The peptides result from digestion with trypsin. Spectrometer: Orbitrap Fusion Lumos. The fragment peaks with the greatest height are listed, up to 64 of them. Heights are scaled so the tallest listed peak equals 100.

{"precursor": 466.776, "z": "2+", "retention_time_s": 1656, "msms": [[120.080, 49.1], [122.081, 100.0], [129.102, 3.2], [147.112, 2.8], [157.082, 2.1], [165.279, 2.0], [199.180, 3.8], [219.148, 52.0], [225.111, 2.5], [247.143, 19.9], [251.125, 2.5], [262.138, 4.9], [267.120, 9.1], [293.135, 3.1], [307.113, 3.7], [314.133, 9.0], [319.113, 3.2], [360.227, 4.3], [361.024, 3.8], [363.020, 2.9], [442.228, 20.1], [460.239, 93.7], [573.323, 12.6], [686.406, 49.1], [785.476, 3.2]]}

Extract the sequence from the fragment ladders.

The uncharged mass of the precursor at m/z 466.776 (2+) is 931.537 Da.

Take water plus a proton (19.018) as the start and read the y series from the C-terminus:
y1 147.112: +128.094 = K
y2 262.138: +115.026 = D
y4 460.239: +198.101 = a gap, perhaps P + T
y5 573.323: +113.084 = L/I
y6 686.406: +113.083 = L/I
y7 785.476: +99.070 = V
From the last y ion to the intact peptide (MH+): 147.07 = F

b ladder (N-terminus first), start = proton (1.007):
b2 247.143: +246.136 = a gap, perhaps F + V
b3 360.227: +113.084 = L/I

Partial sequence: FVLL[198.101]DK. L = Leu or Ile.

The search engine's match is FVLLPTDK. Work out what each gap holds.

198.101 = PT (calculated 198.100)
Peptide mass: 931.538 Da (calculated).

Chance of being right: 99%
Peaks accounted for: 120.08 [F immonium] | 129.10 [y_1-18] | 147.11 [y_1] | 219.15 [a_2] | 247.14 [b_2] | 262.14 [y_2] | 314.13 [PTD internal] | 360.23 [b_3] | 442.23 [y_4-18] | 460.24 [y_4] | 573.32 [y_5] | 686.41 [y_6] | 785.48 [y_7]